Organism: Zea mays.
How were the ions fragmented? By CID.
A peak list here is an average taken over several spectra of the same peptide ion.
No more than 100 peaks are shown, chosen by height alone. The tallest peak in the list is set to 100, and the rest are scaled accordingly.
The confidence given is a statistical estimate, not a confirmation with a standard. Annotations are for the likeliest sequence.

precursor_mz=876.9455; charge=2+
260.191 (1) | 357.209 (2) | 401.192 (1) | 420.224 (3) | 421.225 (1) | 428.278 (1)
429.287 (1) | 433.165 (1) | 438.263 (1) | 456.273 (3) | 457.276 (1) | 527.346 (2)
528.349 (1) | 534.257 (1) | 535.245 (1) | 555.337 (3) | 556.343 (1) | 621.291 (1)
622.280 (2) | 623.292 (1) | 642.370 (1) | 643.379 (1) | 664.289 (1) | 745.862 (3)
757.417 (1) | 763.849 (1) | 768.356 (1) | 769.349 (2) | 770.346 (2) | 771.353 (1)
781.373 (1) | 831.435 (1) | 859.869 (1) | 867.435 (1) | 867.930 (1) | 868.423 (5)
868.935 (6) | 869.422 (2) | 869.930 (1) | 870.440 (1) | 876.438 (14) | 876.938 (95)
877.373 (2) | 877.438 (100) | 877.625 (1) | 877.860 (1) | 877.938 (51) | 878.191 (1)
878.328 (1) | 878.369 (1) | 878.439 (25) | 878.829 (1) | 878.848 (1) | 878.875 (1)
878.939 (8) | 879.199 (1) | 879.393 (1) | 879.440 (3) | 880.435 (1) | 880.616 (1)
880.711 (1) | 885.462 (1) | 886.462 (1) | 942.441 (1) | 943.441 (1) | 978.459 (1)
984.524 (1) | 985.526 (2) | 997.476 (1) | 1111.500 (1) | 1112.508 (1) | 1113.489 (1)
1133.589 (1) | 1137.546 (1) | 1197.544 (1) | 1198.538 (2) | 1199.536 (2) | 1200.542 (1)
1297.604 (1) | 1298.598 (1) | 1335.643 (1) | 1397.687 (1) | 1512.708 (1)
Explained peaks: 260.191 (y2+); 357.209 (b3+); 401.192 (int(DVVS)); 420.224 (y3+); 421.225 (y3+ M+1); 428.278 (a4+); 429.287 (a4+ M+1); 438.263 (b4-H2O+); 456.273 (b4+); 457.276 (b4+ M+1); 527.346 (a5+); 528.349 (a5+ M+1); 535.245 (y4+); 555.337 (b5+); 556.343 (b5+ M+1); 622.280 (y5+); 623.292 (y5+ M+1); 642.370 (b6+); 643.379 (b6+ M+1); 769.349 (y6+); 770.346 (y6+ M+1); 771.353 (y6+ M+2); 867.435 (b8-H2O+); 868.423 (y7+); 869.422 (y7+ M+1); 870.440 (y7+ M+2); 876.938 (p++); 877.438 (p++ M+1); 877.938 (p++ M+2); 885.462 (b8+); 886.462 (b8+ M+1); 984.524 (b9+); 997.476 (y8+); 1111.500 (y9+); 1112.508 (y9+ M+1); 1198.538 (y10+); 1199.536 (y10+ M+1); 1200.542 (y10+ M+2); 1297.604 (y11+); 1298.598 (y11+ M+1)
Putative IDs: {"KLDVVSNEVFSN[+0.9840]C[+57.0215]LK": 0.95, "KLDVVSN[+0.9840]EVFSNC[+57.0215]LK": 0.05}
Theoretical neutral mass: 1751.8764 Da | Bond coverage: 11 of 14 | Order not shown by the fragments: K1-D3, L14-K15